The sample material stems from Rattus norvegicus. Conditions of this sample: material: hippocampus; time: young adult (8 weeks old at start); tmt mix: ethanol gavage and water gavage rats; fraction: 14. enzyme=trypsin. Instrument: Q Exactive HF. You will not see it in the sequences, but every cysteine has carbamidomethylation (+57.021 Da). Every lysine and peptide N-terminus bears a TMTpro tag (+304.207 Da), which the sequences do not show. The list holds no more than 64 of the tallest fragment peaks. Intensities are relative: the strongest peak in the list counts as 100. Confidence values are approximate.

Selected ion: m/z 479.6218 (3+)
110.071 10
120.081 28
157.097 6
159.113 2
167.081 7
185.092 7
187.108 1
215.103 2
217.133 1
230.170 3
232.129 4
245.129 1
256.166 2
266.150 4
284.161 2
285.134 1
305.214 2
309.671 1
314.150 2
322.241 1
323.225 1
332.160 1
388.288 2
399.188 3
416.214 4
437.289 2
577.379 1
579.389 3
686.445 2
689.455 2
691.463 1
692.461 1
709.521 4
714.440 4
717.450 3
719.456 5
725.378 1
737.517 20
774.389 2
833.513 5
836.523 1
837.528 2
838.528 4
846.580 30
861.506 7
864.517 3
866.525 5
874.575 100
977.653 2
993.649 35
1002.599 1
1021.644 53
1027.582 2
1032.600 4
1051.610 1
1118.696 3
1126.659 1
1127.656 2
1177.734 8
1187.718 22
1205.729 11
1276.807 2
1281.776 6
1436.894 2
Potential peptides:
1. KHFPSVN (0.90)
Precursor mass error: +0.2 ppm; Cleavages seen: 5 of 6; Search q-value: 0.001; Observed mass: 1435.844 Da; Termini: one end was not made by the enzyme; Order not fixed by the main ion series: V6-N7
Ion assignments: 110.071 -> H immonium | 120.081 -> F immonium | 157.097 -> int. PS-CO | 159.113 -> int. SV-CO | 167.081 -> int. PS-H2O | 185.092 -> int. PS | 187.108 -> int. SV | 215.103 -> y2-NH3 | 217.133 -> int. FP-CO | 232.129 -> y2 | 245.129 -> int. FP | 266.150 -> int. PSV-H2O | 284.161 -> int. PSV | 285.134 -> int. HF | 305.214 -> intact tag | 314.150 -> int. FPS-H2O | 332.160 -> int. FPS | 399.188 -> y4-NH3 | 416.214 -> y4 | 709.521 -> a1 | 737.517 -> b1 | 846.580 -> a2 | 874.575 -> b2 | 993.649 -> a3 | 1021.644 -> b3 | 1118.696 -> b4 | 1177.734 -> a5 | 1187.718 -> b5-H2O | 1205.729 -> b5